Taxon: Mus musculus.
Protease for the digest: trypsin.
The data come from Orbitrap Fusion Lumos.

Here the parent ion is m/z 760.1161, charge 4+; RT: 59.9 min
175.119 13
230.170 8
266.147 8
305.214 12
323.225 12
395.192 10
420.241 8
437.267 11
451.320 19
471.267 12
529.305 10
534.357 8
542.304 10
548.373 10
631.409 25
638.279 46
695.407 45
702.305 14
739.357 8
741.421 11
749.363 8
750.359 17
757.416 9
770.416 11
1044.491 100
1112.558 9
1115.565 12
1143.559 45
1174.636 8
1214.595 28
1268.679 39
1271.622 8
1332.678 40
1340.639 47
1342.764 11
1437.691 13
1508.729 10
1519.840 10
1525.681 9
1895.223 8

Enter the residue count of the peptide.
23 residues long.

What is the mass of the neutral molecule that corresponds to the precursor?
Using (m/z − 1.00728) × 4, the mass is 3036.435 Da.

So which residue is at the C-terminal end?
That is lysine (K).

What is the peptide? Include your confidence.
1) (tmtpro)-SHVEDGDVAGS(ph)PAVPPAEQDPM(ox)K(tmtpro) (near certain, 99%)

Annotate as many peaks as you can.
PPA internal (266.147); whole tag (305.214); PPAE internal (395.192); y1 (451.320); b2 (529.305); y2-CH4SO (534.357); y3-CH4SO (631.409); PPAEQD internal (638.279); y3 (695.407); b4 (757.416); b7 (1044.491); a8 (1115.565); b8 (1143.559); b9 (1214.595); y9-CH4SO (1268.679); b10 (1271.622); y9 (1332.678); b11-H3PO4 (1340.639); b12-H3PO4 (1437.691); b13-H3PO4 (1508.729)

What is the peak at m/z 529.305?
You are looking at b2 at m/z 529.305, which corresponds to the first 2 residues (SH), charge 1+.

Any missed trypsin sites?
No missed sites.

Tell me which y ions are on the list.
y1, y3 and y9.

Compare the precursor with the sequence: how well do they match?
Computed m/z 760.1172, giving -1.4 ppm error.